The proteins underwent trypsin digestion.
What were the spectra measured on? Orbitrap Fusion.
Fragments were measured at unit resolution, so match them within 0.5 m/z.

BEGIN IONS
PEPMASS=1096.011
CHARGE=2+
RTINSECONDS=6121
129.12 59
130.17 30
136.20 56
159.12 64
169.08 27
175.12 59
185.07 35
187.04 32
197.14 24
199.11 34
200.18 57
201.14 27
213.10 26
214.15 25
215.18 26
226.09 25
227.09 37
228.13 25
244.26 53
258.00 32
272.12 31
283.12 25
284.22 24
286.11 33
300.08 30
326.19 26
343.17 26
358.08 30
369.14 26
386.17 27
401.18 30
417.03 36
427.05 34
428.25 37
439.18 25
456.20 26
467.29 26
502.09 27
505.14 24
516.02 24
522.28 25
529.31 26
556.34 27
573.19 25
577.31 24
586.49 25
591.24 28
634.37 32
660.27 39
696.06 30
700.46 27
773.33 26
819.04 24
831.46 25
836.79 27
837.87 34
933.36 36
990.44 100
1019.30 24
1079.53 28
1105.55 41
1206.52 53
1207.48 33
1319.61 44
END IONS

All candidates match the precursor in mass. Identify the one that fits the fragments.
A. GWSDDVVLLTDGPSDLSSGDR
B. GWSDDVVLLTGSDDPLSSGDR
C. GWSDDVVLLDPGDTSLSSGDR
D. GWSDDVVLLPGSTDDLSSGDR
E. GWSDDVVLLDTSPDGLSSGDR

A; GWSDDVVLLTDGPSDLSSGDR.

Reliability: secure
Explained peaks: 175.12 (y1), 634.37 (y6), 933.36 (y9), 990.44 (y10), 1105.55 (y11), 1206.52 (y12), 1319.61 (y13), 660.27 (b6), 226.09 (b2-H2O), 428.25 (b4-H2O), 159.12 (imm(W)), 1207.48 (y12 M+1)